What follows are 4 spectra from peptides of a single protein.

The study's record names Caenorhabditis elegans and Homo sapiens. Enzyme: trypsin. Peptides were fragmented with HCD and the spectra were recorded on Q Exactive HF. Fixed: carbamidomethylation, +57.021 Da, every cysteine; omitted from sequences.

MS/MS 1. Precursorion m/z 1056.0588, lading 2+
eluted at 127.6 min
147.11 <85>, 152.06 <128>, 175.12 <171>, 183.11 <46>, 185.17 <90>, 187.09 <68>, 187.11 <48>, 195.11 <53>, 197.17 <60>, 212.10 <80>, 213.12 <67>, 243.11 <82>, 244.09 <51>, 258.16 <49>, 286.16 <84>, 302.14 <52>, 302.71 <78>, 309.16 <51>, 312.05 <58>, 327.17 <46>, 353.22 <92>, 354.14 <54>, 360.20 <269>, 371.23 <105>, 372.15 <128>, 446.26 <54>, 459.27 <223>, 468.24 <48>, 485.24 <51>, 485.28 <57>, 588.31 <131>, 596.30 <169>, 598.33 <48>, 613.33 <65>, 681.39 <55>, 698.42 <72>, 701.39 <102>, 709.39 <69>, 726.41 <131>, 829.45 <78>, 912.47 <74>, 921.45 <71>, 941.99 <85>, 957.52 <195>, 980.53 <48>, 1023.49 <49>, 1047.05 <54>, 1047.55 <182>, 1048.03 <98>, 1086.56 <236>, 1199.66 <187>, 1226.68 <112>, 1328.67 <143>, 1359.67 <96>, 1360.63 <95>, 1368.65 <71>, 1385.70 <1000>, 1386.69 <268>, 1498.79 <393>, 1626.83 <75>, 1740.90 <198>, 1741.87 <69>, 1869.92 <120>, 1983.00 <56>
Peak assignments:
* 175.12 = y1 +R
* 360.20 = y3 +AN
* 459.27 = y4 +V
* 588.31 = y5 +E
* 701.39 = y6 +L
* 829.45 = y7 +Q
* 957.52 = y8 +Q
* 1086.56 = y9 +E
* 1199.66 = y10 +L
* 1328.67 = y11 +E
* 1385.70 = y12 +G
* 1498.79 = y13 +I
* 1626.83 = y14 +Q
* 1740.90 = y15 +N
* 1869.92 = y16 +E
* 1983.00 = y17 +I
* 371.23 = b3 +KIE
* 485.28 = b4 +N
* 613.33 = b5 +Q
* 726.41 = b6 +I
* 912.47 = b8 +GE
* 1368.65 = y12-NH3
* 353.22 = b3-H2O
* 468.24 = b4-NH3
* 596.30 = b5-NH3
* 709.39 = b6-NH3
* 1047.05 = parent-H2O^2
* 1047.55 = parent-NH3^2
* 243.11 = internal NQ
* 244.09 = internal EN
* 354.14 = internal ENQ-H2O
* 372.15 = internal ENQ
* 485.24 = internal IENQ
Ranking:
* KIENQIGELEQQLEVANR (99%)

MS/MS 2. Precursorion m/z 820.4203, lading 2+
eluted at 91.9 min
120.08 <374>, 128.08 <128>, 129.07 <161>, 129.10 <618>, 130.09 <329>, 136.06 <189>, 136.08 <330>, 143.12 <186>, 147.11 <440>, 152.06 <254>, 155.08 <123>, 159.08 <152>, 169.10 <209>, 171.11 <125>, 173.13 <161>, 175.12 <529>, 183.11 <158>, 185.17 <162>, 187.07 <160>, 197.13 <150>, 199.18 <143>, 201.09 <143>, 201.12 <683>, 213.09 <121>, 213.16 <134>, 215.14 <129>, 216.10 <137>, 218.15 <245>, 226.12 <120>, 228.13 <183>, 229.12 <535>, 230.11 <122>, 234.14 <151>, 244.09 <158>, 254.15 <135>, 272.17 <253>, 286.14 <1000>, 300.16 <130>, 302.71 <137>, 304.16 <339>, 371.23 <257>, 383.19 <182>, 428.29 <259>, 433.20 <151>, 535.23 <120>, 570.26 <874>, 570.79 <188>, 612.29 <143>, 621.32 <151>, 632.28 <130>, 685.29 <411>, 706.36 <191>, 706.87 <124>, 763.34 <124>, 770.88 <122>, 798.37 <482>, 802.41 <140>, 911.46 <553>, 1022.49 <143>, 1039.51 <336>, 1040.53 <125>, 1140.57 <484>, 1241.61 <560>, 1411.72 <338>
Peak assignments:
* 175.12 = y1 +R
* 304.16 = y2 +E
* 433.20 = y3 +E
* 570.26 = y4 +H
* 685.29 = y5 +D
* 798.37 = y6 +L
* 911.46 = y7 +L
* 1039.51 = y8 +Q
* 1140.57 = y9 +T
* 570.79 = y9^2
* 1241.61 = y10 +T
* 621.32 = y10^2
* 1411.72 = y12 +GL
* 706.36 = y12^2
* 770.88 = y13^2 +E
* 229.12 = b2 +VE
* 286.14 = b3 +G
* 1022.49 = y8-NH3
* 201.12 = a2
* 143.12 = internal GL-CO
* 159.08 = internal EG-CO
* 171.11 = internal GL
* 187.07 = internal EG
* 197.13 = internal LT-H2O
* 215.14 = internal LT
* 230.11 = internal TQ
* 300.16 = internal EGL
Ranking:
* VEGLTTQLLDHEER (99%)

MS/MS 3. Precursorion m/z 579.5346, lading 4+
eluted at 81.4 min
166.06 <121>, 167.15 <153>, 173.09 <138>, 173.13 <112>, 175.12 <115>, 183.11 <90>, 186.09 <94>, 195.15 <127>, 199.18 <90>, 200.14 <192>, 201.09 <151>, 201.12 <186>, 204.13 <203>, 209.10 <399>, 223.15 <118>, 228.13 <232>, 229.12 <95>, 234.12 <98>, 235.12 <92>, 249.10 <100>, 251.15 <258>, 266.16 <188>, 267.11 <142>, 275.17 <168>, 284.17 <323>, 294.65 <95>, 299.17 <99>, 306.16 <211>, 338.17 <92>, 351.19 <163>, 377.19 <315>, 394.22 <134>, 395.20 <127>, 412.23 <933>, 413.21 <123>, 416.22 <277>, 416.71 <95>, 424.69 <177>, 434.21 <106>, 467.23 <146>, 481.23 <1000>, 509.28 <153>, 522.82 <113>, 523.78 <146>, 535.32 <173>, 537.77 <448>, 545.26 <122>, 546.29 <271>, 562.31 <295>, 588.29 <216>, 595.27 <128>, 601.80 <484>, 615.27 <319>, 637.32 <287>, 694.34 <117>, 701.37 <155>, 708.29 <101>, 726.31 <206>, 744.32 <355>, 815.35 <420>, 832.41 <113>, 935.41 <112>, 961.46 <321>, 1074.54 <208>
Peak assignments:
* 284.17 = y2 +HK
* 413.21 = y3 +E
* 615.27 = y5 +SD
* 744.32 = y6 +E
* 815.35 = y7 +A
* 251.15 = b2 +IH
* 588.29 = b5 +EAH
* 294.65 = b5^2
* 701.37 = b6 +L
* 351.19 = b6^2
* 832.41 = b7 +M
* 416.71 = b7^2
* 961.46 = b8 +E
* 481.23 = b8^2
* 1074.54 = b9 +I
* 537.77 = b9^2
* 601.80 = b10^2 +Q
* 637.32 = b11^2 +A
* 694.34 = b12^2 +N
* 266.16 = y2-H2O
* 395.20 = y3-H2O
* 726.31 = y6-H2O
* 173.09 = internal EA-CO
* 186.09 = internal AN
* 200.14 = internal NL-CO
* 201.09 = internal EA
* 209.10 = internal AH
* 228.13 = internal NL
* 249.10 = internal HE-H2O
* 267.11 = internal HE
* 299.17 = internal ANL
Ranking:
* IHEAHLMEIQANLAESDEHK (99%)

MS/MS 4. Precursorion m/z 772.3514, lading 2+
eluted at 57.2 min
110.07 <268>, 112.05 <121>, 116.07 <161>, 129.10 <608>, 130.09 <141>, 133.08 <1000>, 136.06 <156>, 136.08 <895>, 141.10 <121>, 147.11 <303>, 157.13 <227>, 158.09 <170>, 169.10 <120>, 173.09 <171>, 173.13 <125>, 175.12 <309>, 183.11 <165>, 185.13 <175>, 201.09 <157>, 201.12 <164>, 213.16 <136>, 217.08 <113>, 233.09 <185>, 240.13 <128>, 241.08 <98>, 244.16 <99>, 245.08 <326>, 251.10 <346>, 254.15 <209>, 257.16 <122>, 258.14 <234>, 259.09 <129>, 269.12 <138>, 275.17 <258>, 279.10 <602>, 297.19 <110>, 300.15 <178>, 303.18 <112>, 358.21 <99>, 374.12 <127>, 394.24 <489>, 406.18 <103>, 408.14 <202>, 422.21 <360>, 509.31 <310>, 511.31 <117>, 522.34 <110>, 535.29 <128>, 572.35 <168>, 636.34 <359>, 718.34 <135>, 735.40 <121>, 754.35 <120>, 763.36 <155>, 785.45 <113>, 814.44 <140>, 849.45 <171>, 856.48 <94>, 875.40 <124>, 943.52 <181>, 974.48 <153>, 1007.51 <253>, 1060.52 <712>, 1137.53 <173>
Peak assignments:
* 147.11 = y1 +K
* 275.17 = y2 +Q
* 422.21 = y3 +M[Oxidation]
* 535.29 = y4 +L
* 636.34 = y5 +T
* 735.40 = y6 +V
* 849.45 = y7 +N
* 1007.51 = y9 +SA
* 279.10 = b2 +YD
* 408.14 = b3 +E
* 129.10 = y1-H2O
* 130.09 = y1-NH3
* 257.16 = y2-H2O
* 258.14 = y2-NH3
* 358.21 = y3-CH4SO
* 943.52 = y9-CH4SO
* 251.10 = a2
* 374.12 = internal DEE
* 136.08 = Imm-Y
Ranking:
* YDEESANVTLM[Oxidation]QK (99%)

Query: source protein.
Myosin-11 (nmy-1, Q20641, Caenorhabditis elegans).